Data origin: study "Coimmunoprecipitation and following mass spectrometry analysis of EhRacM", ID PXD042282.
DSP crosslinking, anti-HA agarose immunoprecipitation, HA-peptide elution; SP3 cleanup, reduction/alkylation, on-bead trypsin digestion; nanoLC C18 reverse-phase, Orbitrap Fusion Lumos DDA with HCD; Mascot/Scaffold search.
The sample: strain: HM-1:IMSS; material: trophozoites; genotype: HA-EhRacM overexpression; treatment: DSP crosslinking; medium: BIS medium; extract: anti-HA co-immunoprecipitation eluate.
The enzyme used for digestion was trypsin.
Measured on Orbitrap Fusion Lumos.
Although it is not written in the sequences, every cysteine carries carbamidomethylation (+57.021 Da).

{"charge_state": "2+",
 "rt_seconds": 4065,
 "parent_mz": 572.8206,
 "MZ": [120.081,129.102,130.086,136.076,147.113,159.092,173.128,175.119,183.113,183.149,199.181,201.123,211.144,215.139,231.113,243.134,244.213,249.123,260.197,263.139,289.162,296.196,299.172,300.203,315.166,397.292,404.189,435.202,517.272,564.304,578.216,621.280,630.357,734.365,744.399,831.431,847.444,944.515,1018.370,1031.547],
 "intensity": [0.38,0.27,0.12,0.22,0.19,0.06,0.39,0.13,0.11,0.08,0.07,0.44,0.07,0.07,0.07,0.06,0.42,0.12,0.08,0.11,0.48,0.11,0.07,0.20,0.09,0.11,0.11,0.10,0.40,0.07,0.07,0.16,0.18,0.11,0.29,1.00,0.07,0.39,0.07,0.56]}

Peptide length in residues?
Its length is 10 residues.

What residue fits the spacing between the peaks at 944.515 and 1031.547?
The match is serine (S): gap 87.032, residue mass 87.032.

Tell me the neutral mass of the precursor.
It is 1143.627 Da, since (m/z − 1.00728) × 2 gives that value.

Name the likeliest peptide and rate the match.
1) ISISNILDNR (99%)

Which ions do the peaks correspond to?
173.128  a2
175.119  y1
183.113  b2-H2O
201.123  b2
289.162  y2
296.196  b3-H2O
315.166  ISN internal
404.189  y3
517.272  y4
564.304  parent-NH3^2
630.357  y5
744.399  y6
831.431  y7
944.515  y8
1031.547  y9
Probable second peptide in the scan: QGLLLWCQK [z=2] - y1 147.113, b3 299.172, y3 435.202, y4 621.280, y5 734.365, y6 847.444